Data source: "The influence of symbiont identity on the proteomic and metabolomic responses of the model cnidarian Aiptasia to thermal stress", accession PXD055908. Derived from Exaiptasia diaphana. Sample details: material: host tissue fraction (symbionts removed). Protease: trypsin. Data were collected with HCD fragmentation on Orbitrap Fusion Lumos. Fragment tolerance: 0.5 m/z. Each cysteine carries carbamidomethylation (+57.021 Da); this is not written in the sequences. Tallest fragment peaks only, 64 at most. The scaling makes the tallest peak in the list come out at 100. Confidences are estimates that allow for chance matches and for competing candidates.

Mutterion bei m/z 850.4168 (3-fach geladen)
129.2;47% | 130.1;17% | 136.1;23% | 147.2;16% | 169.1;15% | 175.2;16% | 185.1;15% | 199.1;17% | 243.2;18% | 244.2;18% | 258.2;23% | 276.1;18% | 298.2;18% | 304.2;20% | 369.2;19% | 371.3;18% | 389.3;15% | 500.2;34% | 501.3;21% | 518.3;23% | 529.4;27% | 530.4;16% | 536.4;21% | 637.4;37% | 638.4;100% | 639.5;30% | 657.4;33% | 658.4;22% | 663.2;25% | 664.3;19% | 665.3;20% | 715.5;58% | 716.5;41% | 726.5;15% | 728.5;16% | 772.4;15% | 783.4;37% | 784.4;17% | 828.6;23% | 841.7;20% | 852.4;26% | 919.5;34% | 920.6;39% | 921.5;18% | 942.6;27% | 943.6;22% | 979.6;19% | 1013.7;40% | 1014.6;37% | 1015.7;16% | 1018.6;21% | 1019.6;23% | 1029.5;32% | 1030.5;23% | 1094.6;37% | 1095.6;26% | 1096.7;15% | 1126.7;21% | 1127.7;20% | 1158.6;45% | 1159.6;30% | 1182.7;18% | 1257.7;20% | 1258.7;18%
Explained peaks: y1 +K at 147.2; y2 +E at 276.1; y3 +L at 389.3; y4 +F at 536.4; y5 +E at 665.3; y6 +Y at 828.6; y7 +N at 942.6; y8 +S at 1029.5; y9 +E at 1158.6; y10 +V at 1257.7; y12²⁺ +PT at 728.5; y18²⁺ at 1019.6; b3 +GGK at 243.2; b8 at 726.5; b9 +G at 783.4; b11 +PV at 979.6; b12 +D at 1094.6; y1-H2O at 129.2; y2-H2O at 258.2; y3-H2O at 371.3; y4-H2O at 518.3; a10 or b18-H2O²⁺ at 852.4; imm. Y at 136.1; b9+i at 784.4; y8+i at 1030.5; b12+i at 1095.6; y9+i at 1159.6; y10+i at 1258.7
Candidates, best first:
* GGKPDGTLGPVDPTVESNYEFLEK, 99%
PTMs: none | Elemental formula: C113H173N27O40 | Precursor mass error: -1.9 ppm | Matched intensity: 41% | Bond coverage: 16 of 23 | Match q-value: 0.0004 | Measured neutral mass: 2548.229 Da